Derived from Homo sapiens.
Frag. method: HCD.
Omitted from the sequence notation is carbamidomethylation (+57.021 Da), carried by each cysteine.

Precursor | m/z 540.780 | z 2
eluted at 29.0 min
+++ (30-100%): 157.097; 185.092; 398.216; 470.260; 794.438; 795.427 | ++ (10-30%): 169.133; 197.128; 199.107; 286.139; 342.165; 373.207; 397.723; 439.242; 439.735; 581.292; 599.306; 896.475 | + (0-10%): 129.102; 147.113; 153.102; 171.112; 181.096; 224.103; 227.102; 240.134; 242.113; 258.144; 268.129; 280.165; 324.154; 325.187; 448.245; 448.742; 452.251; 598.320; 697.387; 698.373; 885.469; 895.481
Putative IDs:
#1 SPTPVQ(deam)PPEK (0.99)
Modifications: deamidation on Q6
Formula: C48H77N11O17
Source protein: Beta-taxilin (TXLNB, Q8N3L3)
Organism: Homo sapiens
Residues the ladder does not order: S1-P2, P8-E9
Fragment ions: 470.260 (y4) | 795.427 (y7) | 185.092 (b2) | 398.216 (y7^2) | 157.097 (a2) | 286.139 (b3) | 896.475 (y8) | 581.292 (y5-H2O) | 439.735 (y8-H2O^2) | 169.133 (int PV-CO) | 199.107 (int PT) | 599.306 (y5) | 197.128 (int PV) | 373.207 (y3) | 698.373 (y6) | 171.112 (int PT-CO) | 448.742 (y8^2) | 147.113 (y1) | 268.129 (b3-H2O) | 452.251 (y4-H2O) | 181.096 (int PT-H2O) | 129.102 (y1-H2O) | 324.154 (int Q(deam)PP) | 258.144 (a3) | 227.102 (int Q(deam)P)